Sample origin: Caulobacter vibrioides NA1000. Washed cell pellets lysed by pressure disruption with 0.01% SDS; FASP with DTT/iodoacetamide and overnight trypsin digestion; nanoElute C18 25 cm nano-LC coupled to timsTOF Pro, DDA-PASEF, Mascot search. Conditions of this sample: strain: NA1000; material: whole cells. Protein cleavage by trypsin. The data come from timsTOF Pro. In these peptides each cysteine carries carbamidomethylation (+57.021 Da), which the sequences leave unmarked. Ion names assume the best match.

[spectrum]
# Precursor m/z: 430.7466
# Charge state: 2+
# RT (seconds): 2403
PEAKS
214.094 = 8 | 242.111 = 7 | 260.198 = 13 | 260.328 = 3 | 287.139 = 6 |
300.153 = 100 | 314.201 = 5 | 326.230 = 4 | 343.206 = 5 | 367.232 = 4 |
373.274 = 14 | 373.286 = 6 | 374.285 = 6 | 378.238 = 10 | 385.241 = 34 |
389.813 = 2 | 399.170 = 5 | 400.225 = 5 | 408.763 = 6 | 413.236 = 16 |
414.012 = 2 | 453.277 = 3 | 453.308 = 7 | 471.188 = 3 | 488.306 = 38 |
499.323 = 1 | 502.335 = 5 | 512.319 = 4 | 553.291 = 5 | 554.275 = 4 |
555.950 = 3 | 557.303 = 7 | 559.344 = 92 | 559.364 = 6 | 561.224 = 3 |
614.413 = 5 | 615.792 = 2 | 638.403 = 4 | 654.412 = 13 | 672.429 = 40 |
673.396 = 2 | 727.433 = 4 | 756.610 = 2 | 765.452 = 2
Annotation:
260.198	y2 +LK
373.286	y3 +L
488.306	y4 +D
559.344	y5 +A
672.429	y6 +L
654.412	y6-H2O
300.153	LAD internal
413.236	LADL internal
ID: GMLADLLK
Confidence: 99%
Calculated monoisotopic mass: 859.4837 Da | Bond coverage: 5 of 7 | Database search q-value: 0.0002 | Protein: CHASE2 membrane receptor (CCNA_00635, A0A0H3C5X1) | Position in protein: 107-114 | Measured neutral mass: 859.479 Da | Order not shown by the fragments: G1-M2, L7-K8